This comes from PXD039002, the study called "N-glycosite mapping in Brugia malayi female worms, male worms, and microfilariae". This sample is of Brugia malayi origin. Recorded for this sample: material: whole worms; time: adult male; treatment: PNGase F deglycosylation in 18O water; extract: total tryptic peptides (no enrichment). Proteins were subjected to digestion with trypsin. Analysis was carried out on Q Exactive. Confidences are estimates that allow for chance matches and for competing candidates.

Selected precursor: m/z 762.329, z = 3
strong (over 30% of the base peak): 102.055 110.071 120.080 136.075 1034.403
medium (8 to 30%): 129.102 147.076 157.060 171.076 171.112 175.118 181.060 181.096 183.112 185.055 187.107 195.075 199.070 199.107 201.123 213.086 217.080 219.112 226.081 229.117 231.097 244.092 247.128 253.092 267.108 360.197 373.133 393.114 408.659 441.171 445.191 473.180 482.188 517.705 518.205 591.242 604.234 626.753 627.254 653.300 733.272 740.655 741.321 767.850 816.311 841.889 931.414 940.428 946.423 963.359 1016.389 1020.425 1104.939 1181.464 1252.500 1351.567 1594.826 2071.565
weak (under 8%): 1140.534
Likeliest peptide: HDSTYETEAFAVTDVENELD
Probability correct: 99%
Modified residues: none
Formula: C97H141N23O41
Intensity explained: 68%
Backbone bonds with an ion: 10 of 19
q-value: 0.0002
Source protein: ATP-dependent 6-phosphofructokinase (Bm8557, A0A0H5S2N9)
Protein positions: 830-849
Measured neutral mass: 2283.965 Da
Order not shown by the fragments: H1-D2, S3-T4, T7-E8, T13-E18, L19-D20
Peak labels: 102.055 -> imm. E, 110.071 -> imm. H, 120.080 -> imm. F, 136.075 -> imm. Y, 171.112 -> internal-AV, 183.112 -> internal-VT-H2O, 199.070 -> internal-TD-H2O, 201.123 -> internal-VT, 213.086 -> internal-ET-H2O, 217.080 -> internal-TD, 219.112 -> internal-AF, 226.081 -> internal-EN-H2O, 229.117 -> y2-H2O, 231.097 -> internal-ET, 244.092 -> internal-EN, 247.128 -> y2, 253.092 -> b2, 373.133 -> internal-ENE, 408.659 -> b7-H2O(2+), 441.171 -> b4, 445.191 -> internal-TDVE, 473.180 -> y4-NH3, 482.188 -> b8(2+), 517.705 -> b9(2+), 591.242 -> b10(2+), 604.234 -> b5, 626.753 -> b11(2+), 627.254 -> b11(2+) isotope, 733.272 -> b6, 816.311 -> b7-H2O, 963.359 -> b8, 1016.389 -> b9-H2O, 1034.403 -> b9, 1181.464 -> b10, 1252.500 -> b11, 1351.567 -> b12